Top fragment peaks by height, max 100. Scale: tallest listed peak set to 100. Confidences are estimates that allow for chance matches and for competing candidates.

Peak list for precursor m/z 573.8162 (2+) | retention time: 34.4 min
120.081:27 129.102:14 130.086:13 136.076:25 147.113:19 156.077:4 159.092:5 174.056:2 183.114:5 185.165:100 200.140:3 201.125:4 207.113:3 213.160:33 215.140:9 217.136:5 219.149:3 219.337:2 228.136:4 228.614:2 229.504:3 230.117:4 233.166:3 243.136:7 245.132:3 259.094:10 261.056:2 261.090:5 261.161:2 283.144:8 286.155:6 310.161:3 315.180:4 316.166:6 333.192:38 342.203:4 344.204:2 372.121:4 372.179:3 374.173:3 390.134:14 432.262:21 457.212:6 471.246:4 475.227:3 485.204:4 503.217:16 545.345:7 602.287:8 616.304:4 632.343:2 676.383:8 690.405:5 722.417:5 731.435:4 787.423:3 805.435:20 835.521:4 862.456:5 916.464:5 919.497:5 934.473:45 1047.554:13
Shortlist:
  VLEEMIVWK 99%
Mods: none; Formula: C54H87N11O14S; Explained intensity: 74%; Bonds covered: 8 of 8; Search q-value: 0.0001; Precursor neutral mass: 1145.618 Da; Order not fixed by the main ion series: none
Fragment ions: y1-H2O 129.102 | y1-NH3 130.086 | y1 147.113 | immonium W 159.092 | a2 185.165 | b2 213.160 | int. LE-CO 215.140 | int. MI-CO 217.136 | int. LE 243.136 | int. MI 245.132 | int. EE 259.094 | int. EM 261.090 | int. VW 286.155 | y2-H2O 315.180 | y2-NH3 316.166 | y2 333.192 | b3 342.203 | int. EEM-H2O 372.121 | int. LEE 372.179 | int. EMI 374.173 | int. EEM 390.134 | y3 432.262 | b4 471.246 | int. LEEM 503.217 | y4 545.345 | b5 602.287 | y5 676.383 | y6-H2O 787.423 | y6 805.435 | y7-H2O 916.464 | y7 934.473 | y8 1047.554

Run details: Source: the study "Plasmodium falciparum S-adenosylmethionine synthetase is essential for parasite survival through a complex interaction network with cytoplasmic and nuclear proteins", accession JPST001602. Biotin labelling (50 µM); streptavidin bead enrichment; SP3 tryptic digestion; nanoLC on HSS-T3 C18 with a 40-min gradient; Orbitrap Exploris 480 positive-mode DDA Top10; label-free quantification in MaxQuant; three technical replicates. Recorded for this sample: organism: Plasmodium falciparum; strain: NF54; extract: streptavidin pull-down of biotinylated proteins; method: nanoLC-MS/MS Orbitrap Exploris 480 DDA positive mode. The proteins were cleaved with trypsin. Precursor fragmentation: HCD.